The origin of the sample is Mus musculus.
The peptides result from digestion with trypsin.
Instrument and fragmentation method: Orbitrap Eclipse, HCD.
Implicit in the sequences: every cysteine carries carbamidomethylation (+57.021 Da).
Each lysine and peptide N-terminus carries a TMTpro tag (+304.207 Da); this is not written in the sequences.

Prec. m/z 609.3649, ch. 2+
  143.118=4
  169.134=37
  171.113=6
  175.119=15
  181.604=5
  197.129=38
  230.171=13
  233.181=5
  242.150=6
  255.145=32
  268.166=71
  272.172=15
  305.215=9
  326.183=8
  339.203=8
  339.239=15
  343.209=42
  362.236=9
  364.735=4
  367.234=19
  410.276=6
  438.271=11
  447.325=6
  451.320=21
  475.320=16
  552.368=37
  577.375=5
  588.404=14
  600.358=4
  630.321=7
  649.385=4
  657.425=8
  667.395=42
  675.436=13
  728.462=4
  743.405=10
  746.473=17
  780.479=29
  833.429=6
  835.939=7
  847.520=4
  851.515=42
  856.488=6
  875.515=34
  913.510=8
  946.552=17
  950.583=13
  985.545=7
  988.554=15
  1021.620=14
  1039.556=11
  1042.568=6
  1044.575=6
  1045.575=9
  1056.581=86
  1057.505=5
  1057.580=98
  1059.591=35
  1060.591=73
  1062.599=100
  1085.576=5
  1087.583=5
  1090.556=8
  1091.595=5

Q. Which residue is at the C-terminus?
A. Residue: arginine (R).

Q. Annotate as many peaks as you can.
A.
| m/z | ion |
|---|---|
| 175.12 | y1 |
| 272.17 | y2 |
| 343.21 | y3 |
| 630.32 | y6 |
| 743.41 | y7 |
| 856.49 | y8 |
| 362.24 | b1 |
| 475.32 | b2 |
| 588.40 | b3 |
| 675.44 | b4 |
| 746.47 | b5 |
| 875.52 | b6 |
| 946.55 | b7 |
| 255.15 | y2-NH3 |
| 326.18 | y3-NH3 |
| 657.43 | b4-H2O |
| 728.46 | b5-H2O |
| 447.33 | a2 |
| 847.52 | a6 |
| 600.36 | parent-H2O++ |
| 305.22 | intact tag |

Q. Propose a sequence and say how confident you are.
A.
- GILSAEAPR - almost certain

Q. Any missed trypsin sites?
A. The peptide contains none.

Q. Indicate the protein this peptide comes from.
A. Phosphoribosyl pyrophosphate synthase-associated protein 1 (Prpsap1, Q9D0M1), residues 287 to 295.

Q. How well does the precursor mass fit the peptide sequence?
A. Referenced to the computed m/z of 609.3623, the error is +4.3 ppm.